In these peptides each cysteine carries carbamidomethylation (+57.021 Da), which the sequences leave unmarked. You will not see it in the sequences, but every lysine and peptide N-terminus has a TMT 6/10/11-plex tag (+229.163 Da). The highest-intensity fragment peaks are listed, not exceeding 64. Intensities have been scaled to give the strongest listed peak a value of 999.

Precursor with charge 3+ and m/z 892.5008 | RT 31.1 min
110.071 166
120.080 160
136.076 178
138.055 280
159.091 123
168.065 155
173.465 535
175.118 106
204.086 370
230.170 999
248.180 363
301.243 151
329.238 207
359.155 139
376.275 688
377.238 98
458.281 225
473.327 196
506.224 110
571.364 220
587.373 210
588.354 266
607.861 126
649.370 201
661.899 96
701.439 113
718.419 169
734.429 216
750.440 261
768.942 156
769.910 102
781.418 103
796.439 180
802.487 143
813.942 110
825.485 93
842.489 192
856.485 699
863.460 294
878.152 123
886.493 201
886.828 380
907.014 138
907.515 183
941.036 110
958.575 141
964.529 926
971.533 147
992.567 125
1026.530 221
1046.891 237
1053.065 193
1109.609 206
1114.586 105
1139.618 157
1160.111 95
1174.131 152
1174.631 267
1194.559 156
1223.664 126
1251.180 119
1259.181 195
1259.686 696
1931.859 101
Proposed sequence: VELYEYLTNKPAFGSEK (near certain, 99%)
Precursor mass error: -0.8 ppm
Explained intensity: 52%
Bond coverage: 12 of 16
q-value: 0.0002
Order taken from the database: N9-K10, P11-A12, G14-E16
Labelled peaks: 230.170 (whole tag); 964.529 (y7); 856.485 (b10++); 376.275 (y1); 886.828 (parent-NH3+++); 1174.631 (y16++ iso1); 458.281 (b2); 1026.530 (b6); 571.364 (b3); 734.429 (b4); 329.238 (b1); 1109.609 (y15++); 649.370 (y4); 886.493 (parent-H2O+++); 1053.065 (y14++); 907.515 (y12++ iso1); 796.439 (y5); 136.076 (imm(Y)); 718.419 (y9++); 120.080 (imm(F)); 1139.618 (b7); 768.942 (y10++); 1174.131 (y16++); 301.243 (a1); 971.533 (y13++); 907.014 (y12++); 825.485 (y11++)

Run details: The sample is from Thermochaetoides thermophila. Sample conditions: strain: CGMCC 3.17990; material: mycelium; medium: CCM medium; time: 3 days growth; temperature: 30, 50 and 55 °C mixed in one TMT set; fraction: 15. Enzyme: trypsin. The spectra come from Q Exactive Plus, and fragmentation was by HCD.